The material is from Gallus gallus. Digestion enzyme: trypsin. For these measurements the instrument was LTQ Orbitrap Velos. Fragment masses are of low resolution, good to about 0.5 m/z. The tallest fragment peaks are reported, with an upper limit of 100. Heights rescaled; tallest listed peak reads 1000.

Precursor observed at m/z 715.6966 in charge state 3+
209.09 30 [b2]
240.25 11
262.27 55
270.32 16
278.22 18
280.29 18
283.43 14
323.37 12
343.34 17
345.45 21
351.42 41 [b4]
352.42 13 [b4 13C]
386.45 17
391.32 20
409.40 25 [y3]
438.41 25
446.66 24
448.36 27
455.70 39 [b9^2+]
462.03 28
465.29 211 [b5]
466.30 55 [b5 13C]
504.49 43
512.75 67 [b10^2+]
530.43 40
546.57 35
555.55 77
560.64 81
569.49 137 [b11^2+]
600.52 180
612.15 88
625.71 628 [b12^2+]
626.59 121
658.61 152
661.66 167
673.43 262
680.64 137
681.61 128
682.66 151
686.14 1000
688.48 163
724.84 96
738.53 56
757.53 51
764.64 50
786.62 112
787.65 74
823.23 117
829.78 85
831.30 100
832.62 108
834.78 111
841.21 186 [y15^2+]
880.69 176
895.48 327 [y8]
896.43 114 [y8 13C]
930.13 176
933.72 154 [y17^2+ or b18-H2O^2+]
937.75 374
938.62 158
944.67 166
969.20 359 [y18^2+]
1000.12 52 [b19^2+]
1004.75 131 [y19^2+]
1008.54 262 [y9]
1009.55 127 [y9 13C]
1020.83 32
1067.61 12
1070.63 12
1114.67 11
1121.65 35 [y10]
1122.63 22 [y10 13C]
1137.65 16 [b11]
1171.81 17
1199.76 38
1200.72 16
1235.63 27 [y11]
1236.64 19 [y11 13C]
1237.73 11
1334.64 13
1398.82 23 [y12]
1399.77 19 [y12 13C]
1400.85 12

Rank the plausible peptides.
HAAANPGKYNILGTNTIM[+15.9949]DK
Estimated probability: 99%
Runners-up: none

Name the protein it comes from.
Heterogeneous nuclear ribonucleoprotein U (HNRNPU, A0A8V0XYP5), residues 533 to 552.

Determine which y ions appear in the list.
y3, y8, y9, y10, y11, y12, y15, y18 and y19.